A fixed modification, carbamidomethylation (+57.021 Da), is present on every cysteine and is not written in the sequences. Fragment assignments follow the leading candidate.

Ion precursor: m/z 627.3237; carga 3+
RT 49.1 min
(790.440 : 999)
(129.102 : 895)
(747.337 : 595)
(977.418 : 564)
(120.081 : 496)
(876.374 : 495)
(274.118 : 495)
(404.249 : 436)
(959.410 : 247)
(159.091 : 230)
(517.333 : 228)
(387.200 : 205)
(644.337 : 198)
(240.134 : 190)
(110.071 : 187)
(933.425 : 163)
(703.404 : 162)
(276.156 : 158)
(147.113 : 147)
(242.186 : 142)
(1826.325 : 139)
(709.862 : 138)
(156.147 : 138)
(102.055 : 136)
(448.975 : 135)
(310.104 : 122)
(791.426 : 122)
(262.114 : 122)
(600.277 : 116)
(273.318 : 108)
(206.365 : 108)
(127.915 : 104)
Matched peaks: y1 +K = 147.11 | y2 +E = 276.16 | y3 +K = 404.25 | y4 +I = 517.33 | y5 +W = 703.40 | y6 +S = 790.44 | b2 +FN = 262.11 | b6 = 747.34 | b7 +E = 876.37 | b8 +T = 977.42 | y1-H2O = 129.10 | b8-H2O = 959.41 | internal-IK = 242.19 | internal-SW = 274.12 | internal-ISW = 387.20 | imm. E = 102.06 | imm. F = 120.08 | imm. W = 159.09
Peptide call: FNRDVDETISWIKEK
Certainty: confident, 99%
Modified residues: none
Chemical formula: C84H130N22O27
Monoisotopic mass: 1878.9476 Da
Precursor mass error: +0.9 ppm
Bonds covered: 10 of 14
Source protein: Spectrin alpha chain, non-erythrocytic 1 (SPTAN1, Q13813)
Residues: 260-274
Organism: Homo sapiens
Precursor neutral mass: 1878.949 Da
Residues whose order the peaks leave open: F1-N2, R3-D6

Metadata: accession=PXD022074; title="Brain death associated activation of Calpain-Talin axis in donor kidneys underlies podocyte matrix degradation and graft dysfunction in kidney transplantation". The biological source of the sample is Homo sapiens. Sample conditions: run type: fraction series; material: kidney cortex biopsy, pooled; fraction: gel slice 04. Protease used: trypsin. The data come from Q Exactive HF.